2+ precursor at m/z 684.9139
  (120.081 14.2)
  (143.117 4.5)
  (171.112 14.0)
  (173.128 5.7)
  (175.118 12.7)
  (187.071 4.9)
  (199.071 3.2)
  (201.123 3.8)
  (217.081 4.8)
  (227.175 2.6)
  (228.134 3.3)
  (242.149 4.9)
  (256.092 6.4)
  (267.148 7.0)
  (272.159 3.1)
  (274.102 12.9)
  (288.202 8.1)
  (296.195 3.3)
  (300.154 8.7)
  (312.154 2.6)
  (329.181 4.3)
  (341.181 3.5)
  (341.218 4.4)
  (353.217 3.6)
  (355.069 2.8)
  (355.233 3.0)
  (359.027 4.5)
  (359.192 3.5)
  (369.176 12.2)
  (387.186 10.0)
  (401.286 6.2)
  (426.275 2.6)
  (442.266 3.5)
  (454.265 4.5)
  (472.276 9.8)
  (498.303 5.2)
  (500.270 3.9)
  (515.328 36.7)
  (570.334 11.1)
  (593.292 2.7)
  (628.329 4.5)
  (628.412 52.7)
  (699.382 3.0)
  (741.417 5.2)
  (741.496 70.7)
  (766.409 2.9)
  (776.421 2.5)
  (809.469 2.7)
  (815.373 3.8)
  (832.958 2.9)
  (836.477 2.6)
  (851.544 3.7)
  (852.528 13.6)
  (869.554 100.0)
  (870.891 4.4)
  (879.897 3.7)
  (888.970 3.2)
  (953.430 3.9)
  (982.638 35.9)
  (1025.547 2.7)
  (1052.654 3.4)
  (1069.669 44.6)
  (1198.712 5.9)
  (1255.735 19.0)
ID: LGESLQLINILR
ID confidence: 0.99
Alternative assignments: n/a
Mods: none; Matched intensity: 84%; Bonds covered: 11 of 11; Order not shown by the fragments: none
Ions assigned:
ion	m/z
y7+	869.554
y6+	741.496
y5+	628.412
y9+	1069.669
y4+	515.328
y8+	982.638
y11+	1255.735
b2+	171.112
y7-NH3+	852.528
internal-GES	274.102
y1+	175.118
b4-H2O+	369.176
b4+	387.186
a5+	472.276
b3+	300.154
y2+	288.202
internal-GES-H2O	256.092
y3+	401.286
y10+	1198.712
internal-SL-CO	173.128
b7+	741.417
y4-NH3+	498.303
internal-GE	187.071
internal-LQ	242.149
internal-ES	217.081
a2+	143.117
b6+	628.329
internal-LIN	341.218
internal-SLQ	329.181
b5+	500.270
internal-SL	201.123
a4+	359.192
internal-SLQL	442.266
internal-IN	228.134
internal-ES-H2O	199.071
a3+	272.159
internal-LQL	355.233
b8-H2O+	836.477
internal-LI	227.175

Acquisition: Species of origin: Staphylococcus aureus. The sample: extract: insoluble protein fraction, trypsin digest. Digestion enzyme: trypsin. The instrument used was Q Exactive.